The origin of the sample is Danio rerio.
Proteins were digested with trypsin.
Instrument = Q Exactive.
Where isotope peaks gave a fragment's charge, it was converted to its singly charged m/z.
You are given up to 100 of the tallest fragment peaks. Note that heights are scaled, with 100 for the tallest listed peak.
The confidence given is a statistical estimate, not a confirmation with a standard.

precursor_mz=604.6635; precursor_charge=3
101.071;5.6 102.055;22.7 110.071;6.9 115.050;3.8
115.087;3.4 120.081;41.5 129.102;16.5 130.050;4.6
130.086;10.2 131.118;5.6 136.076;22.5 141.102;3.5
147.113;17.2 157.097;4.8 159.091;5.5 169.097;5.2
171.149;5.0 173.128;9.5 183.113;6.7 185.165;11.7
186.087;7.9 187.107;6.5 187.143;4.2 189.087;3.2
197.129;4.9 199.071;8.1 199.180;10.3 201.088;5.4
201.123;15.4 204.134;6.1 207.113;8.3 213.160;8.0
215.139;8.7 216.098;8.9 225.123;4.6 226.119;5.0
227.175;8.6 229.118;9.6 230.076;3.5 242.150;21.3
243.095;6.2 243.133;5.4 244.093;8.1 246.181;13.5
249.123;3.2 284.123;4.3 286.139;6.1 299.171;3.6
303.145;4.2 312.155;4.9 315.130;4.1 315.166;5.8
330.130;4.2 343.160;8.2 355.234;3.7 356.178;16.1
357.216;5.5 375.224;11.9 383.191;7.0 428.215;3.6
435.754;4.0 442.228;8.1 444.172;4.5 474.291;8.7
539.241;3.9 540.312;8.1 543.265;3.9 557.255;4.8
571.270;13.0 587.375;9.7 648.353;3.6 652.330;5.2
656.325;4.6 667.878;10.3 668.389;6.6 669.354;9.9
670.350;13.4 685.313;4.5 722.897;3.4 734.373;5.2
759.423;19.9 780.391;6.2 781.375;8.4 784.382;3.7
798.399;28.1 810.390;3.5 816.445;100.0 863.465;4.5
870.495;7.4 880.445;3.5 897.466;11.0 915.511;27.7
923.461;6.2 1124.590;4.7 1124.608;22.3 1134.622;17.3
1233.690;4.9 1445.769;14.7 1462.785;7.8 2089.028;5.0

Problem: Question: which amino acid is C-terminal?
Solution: Lysine, K.

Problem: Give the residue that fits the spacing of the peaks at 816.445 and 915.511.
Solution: Here the gap is 99.066, a match for valine (V) with its residue mass of 99.068.

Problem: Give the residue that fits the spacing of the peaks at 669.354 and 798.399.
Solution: The residue matching the gap of 129.045 is glutamate (E), residue mass 129.043.

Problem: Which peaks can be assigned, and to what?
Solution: 147.113 = y1+ +K, 246.181 = y2+ +V, 375.224 = y3+ +E, 474.291 = y4+ +V, 587.375 = y5+ +L, 759.423 = y7+ +GD, 816.445 = y8+ +G, 915.511 = y9+ +V, 242.150 = b2+ +LQ, 355.234 = b3+ +I, 540.312 = b5+ +NA, 669.354 = b6+ +E, 798.399 = b7+ +E, 897.466 = b8+ +V, 129.102 = y1-H2O+, 130.086 = y1-NH3+, 357.216 = y3-H2O+, 225.123 = b2-NH3+, 652.330 = b6-NH3+, 780.391 = b7-H2O+, 781.375 = b7-NH3+, 880.445 = b8-NH3+, 230.076 = int. GGD, 286.139 = int. GDL, 299.171 = int. INA, 315.130 = int. NAE, 330.130 = int. AEE, 343.160 = int. GGDL, 428.215 = int. INAE, 444.172 = int. NAEE, 101.071 = Q immonium, 102.055 = E immonium

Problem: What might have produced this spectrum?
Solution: LQINAEEVVGGDLVEVK
Reliability: secure, 99%
Competing matches: n/a

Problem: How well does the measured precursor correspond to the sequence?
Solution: We calculate m/z 604.6632, so the error is +0.6 ppm.

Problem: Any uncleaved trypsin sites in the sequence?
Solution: The peptide contains none.

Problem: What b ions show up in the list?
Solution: b2, b3, b5, b6, b7 and b8.

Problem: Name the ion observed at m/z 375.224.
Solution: m/z 375.224: y3+, the last 3 residues (EVK), charge 1+.